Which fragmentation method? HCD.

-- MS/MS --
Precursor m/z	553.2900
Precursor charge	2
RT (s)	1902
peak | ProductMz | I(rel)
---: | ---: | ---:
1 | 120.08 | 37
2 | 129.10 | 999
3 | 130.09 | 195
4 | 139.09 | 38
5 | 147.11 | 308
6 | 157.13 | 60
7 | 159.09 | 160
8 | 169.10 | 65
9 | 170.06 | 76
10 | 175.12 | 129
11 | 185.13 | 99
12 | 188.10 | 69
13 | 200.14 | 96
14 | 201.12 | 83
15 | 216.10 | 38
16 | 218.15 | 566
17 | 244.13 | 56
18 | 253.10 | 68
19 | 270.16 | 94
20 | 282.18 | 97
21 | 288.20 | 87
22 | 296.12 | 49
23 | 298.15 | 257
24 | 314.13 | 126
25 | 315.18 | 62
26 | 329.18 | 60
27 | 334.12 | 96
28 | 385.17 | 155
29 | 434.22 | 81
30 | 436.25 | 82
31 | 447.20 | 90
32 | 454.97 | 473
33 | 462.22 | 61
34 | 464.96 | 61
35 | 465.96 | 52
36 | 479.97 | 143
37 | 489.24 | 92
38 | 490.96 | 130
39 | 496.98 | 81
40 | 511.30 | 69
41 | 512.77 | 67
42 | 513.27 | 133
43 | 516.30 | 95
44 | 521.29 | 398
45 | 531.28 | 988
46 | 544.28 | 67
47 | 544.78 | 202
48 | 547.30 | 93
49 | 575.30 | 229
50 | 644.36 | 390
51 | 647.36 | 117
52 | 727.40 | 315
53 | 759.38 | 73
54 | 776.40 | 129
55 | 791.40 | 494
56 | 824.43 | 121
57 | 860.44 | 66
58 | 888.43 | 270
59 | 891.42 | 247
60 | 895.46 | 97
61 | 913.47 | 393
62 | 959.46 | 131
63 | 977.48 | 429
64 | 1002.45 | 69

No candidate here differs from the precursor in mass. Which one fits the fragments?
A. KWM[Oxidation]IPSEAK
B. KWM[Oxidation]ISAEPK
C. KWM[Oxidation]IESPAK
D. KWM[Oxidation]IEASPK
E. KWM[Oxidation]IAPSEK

Answer: A

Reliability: 99%
Identified fragments:
y_1-H2O	129.10
y_5	531.28
y_2	218.15
y_7	791.40
y_8	977.48
precursor-CH4SO++	521.29
y_8-CH4SO	913.47
y_6	644.36
y_7-CH4SO	727.40
y_1	147.11
b_7	888.43
b_2-NH3	298.15
b_4	575.30
precursor-NH3++	544.78
y_1-NH3	130.09
imm(W)	159.09
internal PSEA	385.17
y_5-H2O	513.27
b_8	959.46
internal PSE	314.13
b_7-CH4SO	824.43
b_8-CH4SO	895.46
y_2-H2O	200.14
internal WM[Oxidation]	334.12
a_4	547.30
y_8++	489.24
internal WM[Oxidation]I	447.20
y_2-NH3	201.12
y_4	434.22
b_6	759.38
b_4-CH4SO	511.30
precursor-H2O++	544.28
a_7	860.44
b_2	315.18
b_3	462.22
y_3-H2O	329.18
internal PSE-H2O	296.12